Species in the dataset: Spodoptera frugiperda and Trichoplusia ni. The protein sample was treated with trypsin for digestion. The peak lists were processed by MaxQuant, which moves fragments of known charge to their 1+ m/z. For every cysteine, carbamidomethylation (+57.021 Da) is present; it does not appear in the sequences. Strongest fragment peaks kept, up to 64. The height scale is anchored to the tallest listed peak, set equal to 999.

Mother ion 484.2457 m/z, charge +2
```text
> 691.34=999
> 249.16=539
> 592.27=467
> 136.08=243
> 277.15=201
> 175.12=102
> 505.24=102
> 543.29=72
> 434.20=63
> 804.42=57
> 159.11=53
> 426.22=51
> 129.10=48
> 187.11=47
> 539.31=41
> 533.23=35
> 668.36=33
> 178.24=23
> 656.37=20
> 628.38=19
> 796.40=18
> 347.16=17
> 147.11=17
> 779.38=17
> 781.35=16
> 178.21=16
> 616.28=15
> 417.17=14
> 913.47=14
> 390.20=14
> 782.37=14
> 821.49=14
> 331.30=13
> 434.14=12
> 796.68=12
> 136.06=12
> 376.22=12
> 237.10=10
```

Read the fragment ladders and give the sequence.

The precursor is at m/z 484.2457, its charge is 2+, and its neutral mass is 966.477 Da.

The y-ion series, read from the C-terminus, with a start of 19.018 (water plus a proton):
y1 175.12: +156.10 = R
y3 347.16: +172.04 = possibly D + G (order not shown)
y4 434.20: +87.04 = S
y5 505.24: +71.04 = A
y6 592.27: +87.03 = S
y7 691.34: +99.07 = V
y8 804.42: +113.08 = L/I
MH+ minus the last y ion: 163.06 = Y

b ladder as read from the N-terminus, with a proton (1.007) as the base:
b2 277.15: +276.14 = possibly L/I + Y (order not shown)
b3 376.22: +99.07 = V

What the steps support is YLVSAS(172.04 Da)R; they leave the rest open. Read L as L or I.

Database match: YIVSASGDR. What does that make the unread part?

- GD: calculated 172.048, observed 172.04
Peptide mass: 966.477 Da (calculated).

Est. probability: 99%
Annotated peaks: 691.34 = y7; 249.16 = a2; 592.27 = y6; 136.08 = imm(Y); 277.15 = b2; 175.12 = y1; 505.24 = y5; 434.20 = y4; 804.42 = y8; 159.11 = int. VS-CO; 187.11 = int. VS; 347.16 = y3; 417.17 = y4-NH3; 376.22 = b3